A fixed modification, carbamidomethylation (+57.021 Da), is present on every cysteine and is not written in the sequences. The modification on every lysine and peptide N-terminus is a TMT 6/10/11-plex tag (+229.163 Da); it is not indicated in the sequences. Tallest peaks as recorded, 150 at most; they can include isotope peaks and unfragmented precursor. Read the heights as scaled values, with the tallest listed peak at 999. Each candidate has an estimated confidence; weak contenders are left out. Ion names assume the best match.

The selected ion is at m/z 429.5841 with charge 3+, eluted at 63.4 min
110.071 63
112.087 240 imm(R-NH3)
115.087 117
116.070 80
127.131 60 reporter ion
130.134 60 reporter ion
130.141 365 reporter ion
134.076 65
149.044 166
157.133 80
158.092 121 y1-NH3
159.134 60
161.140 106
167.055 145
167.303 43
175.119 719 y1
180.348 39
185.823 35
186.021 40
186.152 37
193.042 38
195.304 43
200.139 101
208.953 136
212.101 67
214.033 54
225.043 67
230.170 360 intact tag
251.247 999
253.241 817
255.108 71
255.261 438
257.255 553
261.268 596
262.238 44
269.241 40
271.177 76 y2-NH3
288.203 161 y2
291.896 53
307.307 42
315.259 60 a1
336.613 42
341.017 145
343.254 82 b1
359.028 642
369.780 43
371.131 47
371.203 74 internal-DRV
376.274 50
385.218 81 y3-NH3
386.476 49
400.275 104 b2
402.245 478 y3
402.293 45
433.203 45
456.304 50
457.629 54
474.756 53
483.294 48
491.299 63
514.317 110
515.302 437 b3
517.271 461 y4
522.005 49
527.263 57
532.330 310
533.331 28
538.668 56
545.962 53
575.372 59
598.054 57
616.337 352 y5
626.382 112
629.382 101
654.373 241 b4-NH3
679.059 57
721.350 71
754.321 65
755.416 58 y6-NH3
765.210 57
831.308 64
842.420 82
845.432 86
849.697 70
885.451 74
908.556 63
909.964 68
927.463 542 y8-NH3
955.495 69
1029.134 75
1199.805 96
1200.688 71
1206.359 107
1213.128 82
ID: LGDRVDNIR
Posterior probability: 0.99
PTMs: only the fixed ones
Backbone bonds with an ion: 8 of 8
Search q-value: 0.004
Protein: Tektin (MGAL_10B039022, A0A8B6CY60)
Residues: 63-71
Precursor neutral mass: 1285.730 Da
Stretches of unproven order: none

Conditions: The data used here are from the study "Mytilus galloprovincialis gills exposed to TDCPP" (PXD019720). Taxonomy: Mytilus galloprovincialis. The sample: run type: fraction series; material: gills; mixed conditions: control, solvent control (acetone) and TDCPP 10 µg/L at 7 and 28 days; extract: high pH reversed-phase peptide fraction; fraction: fraction 3. The digest was prepared with trypsin. The instrument was LTQ Orbitrap Elite.